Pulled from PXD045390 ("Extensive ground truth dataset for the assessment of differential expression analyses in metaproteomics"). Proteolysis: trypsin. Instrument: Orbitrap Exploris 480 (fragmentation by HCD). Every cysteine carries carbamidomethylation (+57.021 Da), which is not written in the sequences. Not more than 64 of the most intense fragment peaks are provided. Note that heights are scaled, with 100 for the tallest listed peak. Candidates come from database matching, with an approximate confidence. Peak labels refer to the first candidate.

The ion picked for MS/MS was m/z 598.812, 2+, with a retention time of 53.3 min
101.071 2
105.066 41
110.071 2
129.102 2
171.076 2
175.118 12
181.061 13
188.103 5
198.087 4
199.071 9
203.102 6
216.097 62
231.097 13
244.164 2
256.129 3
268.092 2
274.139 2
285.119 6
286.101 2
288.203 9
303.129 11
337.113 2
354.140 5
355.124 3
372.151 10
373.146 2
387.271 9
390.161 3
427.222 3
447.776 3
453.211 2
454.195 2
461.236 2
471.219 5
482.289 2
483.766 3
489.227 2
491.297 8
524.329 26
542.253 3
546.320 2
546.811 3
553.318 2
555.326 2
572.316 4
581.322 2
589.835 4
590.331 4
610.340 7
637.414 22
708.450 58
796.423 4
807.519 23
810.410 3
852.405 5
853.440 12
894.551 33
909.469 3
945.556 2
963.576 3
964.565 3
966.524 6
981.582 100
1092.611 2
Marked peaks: 231.097 (b2), 175.118 (y1), 853.440 (y7), 288.203 (y2), 610.340 (y5), 966.524 (y8), 203.102 (a2), 796.423 (y6), 483.766 (y8^2), 427.222 (y7^2), 110.071 (imm. H), 101.071 (imm. Q), 553.318 (y4)
Candidate: TEIGWGHQIR (prob. 90%)
PTMs: none | Chemical formula: C53H81N17O15 | Calculated mass: 1195.6098 Da | Matched intensity: 13% | Order taken from the database: T1-E2, H7-Q8
Further peaks fit a co-eluting peptide: SQSSVALHVLR, 2+, precursor 598.84. Ions: 216.097 (b2), 303.129 (b3), 387.271 (y3), 390.161 (b4), 489.227 (b5), 524.329 (y4), 637.414 (y5), 708.450 (y6), 807.519 (y7), 810.410 (b8), 894.551 (y8), 981.582 (y9)